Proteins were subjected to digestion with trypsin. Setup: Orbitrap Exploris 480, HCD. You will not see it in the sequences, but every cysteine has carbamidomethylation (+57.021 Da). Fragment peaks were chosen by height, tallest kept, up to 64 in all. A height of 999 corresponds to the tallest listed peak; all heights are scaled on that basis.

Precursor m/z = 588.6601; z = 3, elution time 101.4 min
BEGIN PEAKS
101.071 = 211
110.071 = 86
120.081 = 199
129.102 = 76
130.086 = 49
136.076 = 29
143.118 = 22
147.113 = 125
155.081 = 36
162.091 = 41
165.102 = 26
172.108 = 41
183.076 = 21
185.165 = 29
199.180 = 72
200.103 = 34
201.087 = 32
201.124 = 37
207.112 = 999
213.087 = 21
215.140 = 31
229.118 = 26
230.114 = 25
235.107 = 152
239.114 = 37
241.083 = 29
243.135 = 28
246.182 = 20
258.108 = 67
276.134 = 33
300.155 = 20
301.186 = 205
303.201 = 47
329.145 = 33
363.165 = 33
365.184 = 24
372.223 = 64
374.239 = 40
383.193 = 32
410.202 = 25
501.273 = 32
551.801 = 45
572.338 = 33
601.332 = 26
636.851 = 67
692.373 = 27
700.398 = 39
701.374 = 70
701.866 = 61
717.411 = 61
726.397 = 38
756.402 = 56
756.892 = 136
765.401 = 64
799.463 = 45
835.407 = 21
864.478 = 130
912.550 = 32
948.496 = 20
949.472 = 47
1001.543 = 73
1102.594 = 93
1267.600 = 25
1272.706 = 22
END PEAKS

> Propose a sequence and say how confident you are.
- QALDSVTHLVQSIAPGK | confident

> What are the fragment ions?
{"101.071": "a1", "110.071": "imm(H)", "129.102": "y1-H2O", "130.086": "y1-NH3", "147.113": "y1", "172.108": "a2", "183.076": "b2-NH3", "200.103": "b2", "300.155": "internal ALD", "301.186": "y3", "372.223": "y4", "410.202": "b4-H2O", "572.338": "y6", "700.398": "y7", "726.397": "y14++", "799.463": "y8", "912.550": "y9"}
Apparently also in the isolation window: SFQEAVTHFETLAGVK, 3+, precursor 588.64. Ions: b2 235.107, y2 246.182, y3 303.201, b3 363.165, y4 374.239, y7 717.411, y8 864.478, y9 1001.543, y10 1102.594